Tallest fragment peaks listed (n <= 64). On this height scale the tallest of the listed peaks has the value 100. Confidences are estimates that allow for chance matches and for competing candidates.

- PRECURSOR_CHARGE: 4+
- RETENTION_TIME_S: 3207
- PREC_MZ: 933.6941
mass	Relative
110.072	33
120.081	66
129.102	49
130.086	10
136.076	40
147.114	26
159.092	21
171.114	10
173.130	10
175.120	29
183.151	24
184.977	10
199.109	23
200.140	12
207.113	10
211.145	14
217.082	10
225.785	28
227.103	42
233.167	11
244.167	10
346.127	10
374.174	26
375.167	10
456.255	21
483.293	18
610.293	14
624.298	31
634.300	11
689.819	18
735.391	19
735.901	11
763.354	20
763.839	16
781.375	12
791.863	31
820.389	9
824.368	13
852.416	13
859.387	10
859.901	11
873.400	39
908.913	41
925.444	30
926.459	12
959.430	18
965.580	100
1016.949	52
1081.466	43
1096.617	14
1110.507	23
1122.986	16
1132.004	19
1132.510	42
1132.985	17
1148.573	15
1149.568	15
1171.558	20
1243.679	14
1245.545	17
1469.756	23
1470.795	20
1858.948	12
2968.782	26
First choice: RPEEIGAGDQGHMFGYATDETPEFMPLSHVLATK
Conf.: good, 90%
Also possible: none found
Modifications: none; Elemental formula: C164H247N43O53S2; Precursor mass error: +2.1 ppm; Share of listed intensity explained: 69%; Backbone bonds with an ion: 16 of 33; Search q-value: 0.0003; Order not fixed by the main ion series: R1-D9, Q10-G11, P22-E23, P26-T33
Peak labels:
  110.072 H immonium
  120.081 F immonium
  129.102 y1-H2O
  130.086 y1-NH3
  136.076 Y immonium
  147.114 y1
  171.114 IG internal
  183.151 PL-CO internal
  199.109 TP internal
  211.145 PL internal
  217.082 TD internal
  227.103 PE internal
  346.127 TDE internal
  374.174 PEF internal
  483.293 y9²⁺
  624.298 b12²⁺
  689.819 b13²⁺
  735.391 y13²⁺
  763.354 b14²⁺
  791.863 b15²⁺
  873.400 b16²⁺
  908.913 b17²⁺
  925.444 b9
  959.430 b18²⁺
  965.580 y9
  1016.949 b19²⁺
  1081.466 b20²⁺
  1096.617 y10
  1110.507 b11
  1122.986 b21-H2O²⁺
  1132.004 b21²⁺
  1132.510 b21²⁺ 13C
  1243.679 y11
  1469.756 y13

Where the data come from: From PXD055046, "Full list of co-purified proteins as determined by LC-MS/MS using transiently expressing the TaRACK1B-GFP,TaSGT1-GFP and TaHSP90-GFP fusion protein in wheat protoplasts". Origin (species): Triticum aestivum. Sample details: material: protoplasts; genotype: transient expression of TaSGT1-GFP; treatment: bait TaSGT1-GFP; time: 16 h after transfection; extract: immunoprecipitation eluate. Cleaved with trypsin. The technique used to fragment the peptides was HCD.